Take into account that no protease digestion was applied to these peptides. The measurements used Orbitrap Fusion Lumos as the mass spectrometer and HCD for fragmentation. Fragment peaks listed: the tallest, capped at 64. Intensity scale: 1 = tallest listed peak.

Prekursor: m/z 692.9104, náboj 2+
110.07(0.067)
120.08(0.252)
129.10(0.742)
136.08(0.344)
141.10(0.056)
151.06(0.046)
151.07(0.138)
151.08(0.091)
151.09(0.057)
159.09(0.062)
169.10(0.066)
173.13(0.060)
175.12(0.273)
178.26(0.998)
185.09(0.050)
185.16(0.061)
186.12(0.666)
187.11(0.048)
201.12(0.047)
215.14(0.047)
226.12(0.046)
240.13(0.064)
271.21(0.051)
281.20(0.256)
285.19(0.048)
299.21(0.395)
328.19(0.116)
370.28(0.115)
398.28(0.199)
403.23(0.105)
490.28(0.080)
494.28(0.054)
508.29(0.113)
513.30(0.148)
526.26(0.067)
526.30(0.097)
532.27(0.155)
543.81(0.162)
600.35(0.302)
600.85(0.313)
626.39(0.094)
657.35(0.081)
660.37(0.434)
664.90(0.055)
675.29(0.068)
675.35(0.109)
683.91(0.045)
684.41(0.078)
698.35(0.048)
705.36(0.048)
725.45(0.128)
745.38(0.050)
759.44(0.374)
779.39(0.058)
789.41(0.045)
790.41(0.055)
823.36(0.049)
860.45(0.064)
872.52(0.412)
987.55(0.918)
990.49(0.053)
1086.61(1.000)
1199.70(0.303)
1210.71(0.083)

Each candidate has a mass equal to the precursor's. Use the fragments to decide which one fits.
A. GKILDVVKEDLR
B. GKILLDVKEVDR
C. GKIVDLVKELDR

C
How many b and y ions match? 14 for A, 9 for B and 19 for C.

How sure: 99%
Peak annotations: 1086.61 -> y9; 987.55 -> y8; 186.12 -> b2; 660.37 -> y5; 872.52 -> y7; 299.21 -> b3; 759.44 -> y6; 600.85 -> y10^2 iso1; 1199.70 -> y10; 600.35 -> y10^2; 175.12 -> y1; 281.20 -> b3-18; 398.28 -> b4; 543.81 -> y9^2; 532.27 -> y4; 513.30 -> b5; 725.45 -> b7; 328.19 -> int IVD; 370.28 -> a4; 403.23 -> y3; 626.39 -> b6; 1210.71 -> b11; 169.10 -> b2-17; 494.28 -> y8^2; 271.21 -> a3; 683.91 -> precursor-18^2